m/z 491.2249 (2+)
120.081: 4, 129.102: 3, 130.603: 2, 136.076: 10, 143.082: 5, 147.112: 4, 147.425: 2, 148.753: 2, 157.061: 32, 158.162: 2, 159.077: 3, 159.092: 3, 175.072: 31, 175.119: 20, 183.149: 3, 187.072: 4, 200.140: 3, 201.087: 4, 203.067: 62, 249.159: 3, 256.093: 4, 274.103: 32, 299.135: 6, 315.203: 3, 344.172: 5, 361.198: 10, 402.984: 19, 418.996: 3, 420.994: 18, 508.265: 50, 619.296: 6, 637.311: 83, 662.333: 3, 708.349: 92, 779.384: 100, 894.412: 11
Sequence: SDAAEFWR, probability 99%
Mods: none
Formula: C44H60N12O14
Theoretical neutral mass: 980.4352 Da
Precursor mass error: +0.1 ppm
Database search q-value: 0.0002
Stretches of unproven order: none
Fragment assignments: 779.38 is y6, 708.35 is y5, 637.31 is y4, 203.07 is b2, 508.27 is y3, 274.10 is b3, 175.07 is a2, 175.12 is y1, 894.41 is y7, 361.20 is y2, 619.30 is y4-H2O, 344.17 is y2-NH3, 143.08 is internal-AA, 256.09 is b3-H2O, 201.09 is internal-AE, 187.07 is internal-DA, 120.08 is immonium F, 159.09 is immonium W, 159.08 is internal-DA-CO

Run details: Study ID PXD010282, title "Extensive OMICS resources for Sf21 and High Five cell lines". Species in the dataset: Spodoptera frugiperda and Trichoplusia ni. Sample conditions: strain: High Five; material: cells; extract: tryptic peptides, high pH reversed-phase prefractionated; method: MaxQuant Andromeda peak list, HCD FTMS. The digesting enzyme was trypsin. Multiply charged fragments may be listed at their singly charged m/z, since the data were charge-deconvoluted.